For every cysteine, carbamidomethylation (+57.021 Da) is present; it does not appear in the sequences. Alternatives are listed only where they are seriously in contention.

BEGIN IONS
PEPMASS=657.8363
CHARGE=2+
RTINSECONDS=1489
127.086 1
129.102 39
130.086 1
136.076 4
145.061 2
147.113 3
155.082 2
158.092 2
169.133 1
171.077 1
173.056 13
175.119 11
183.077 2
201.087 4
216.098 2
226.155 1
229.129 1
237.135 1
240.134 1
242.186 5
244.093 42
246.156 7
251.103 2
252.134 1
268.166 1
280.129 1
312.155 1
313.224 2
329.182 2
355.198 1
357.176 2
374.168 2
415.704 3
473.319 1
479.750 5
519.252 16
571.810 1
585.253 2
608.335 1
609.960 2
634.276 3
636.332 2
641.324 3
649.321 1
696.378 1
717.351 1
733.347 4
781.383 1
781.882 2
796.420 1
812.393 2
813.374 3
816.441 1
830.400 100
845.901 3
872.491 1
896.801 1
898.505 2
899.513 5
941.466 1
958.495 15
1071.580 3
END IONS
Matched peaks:
ion	m/z
y1 +R	175.119
y2 +A	246.156
y5 +SGE	519.252
y6 +D	634.276
y7 +V	733.347
y8 +P	830.400
y8²⁺	415.704
y9 +K	958.495
y9²⁺	479.750
y10 +L	1071.580
y11²⁺ +A	571.810
b1 +[Carbamyl]-E	173.056
b2 +A	244.093
b3 +L	357.176
b7	796.420
y1-NH3	158.092
y2-NH3	229.129
y8-H2O	812.393
y8-NH3	813.374
y9-NH3	941.466
a1	145.061
a2	216.098
a3	329.182
parent-NH3²⁺	649.321
int. EA-H2O	183.077
int. EA	201.087
int. KP	226.155
int. LK	242.186
int. PVD	312.155
int. ALK	313.224
int. PVDSGE	585.253
Possible peptides: {"[Carbamyl]-EALKPVDSGEAR": "very strong"}
Theoretical neutral mass: 1313.6575 Da | Matched intensity: 74% | Cleavages seen: 9 of 11 | Protein's organism: Homo sapiens | Neutral mass: 1313.658 Da | Order not shown by the fragments: S8-E10

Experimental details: Taxonomy: Homo sapiens. Recorded for this sample: clinical group: histologically normal; time: fetal; material: testis; extract: basic reversed-phase peptide fractionation; method: basic reversed-phase fractionation, LTQ Orbitrap Elite; fraction: 05. Digestion was done with trypsin. Fragmentation was carried out by HCD.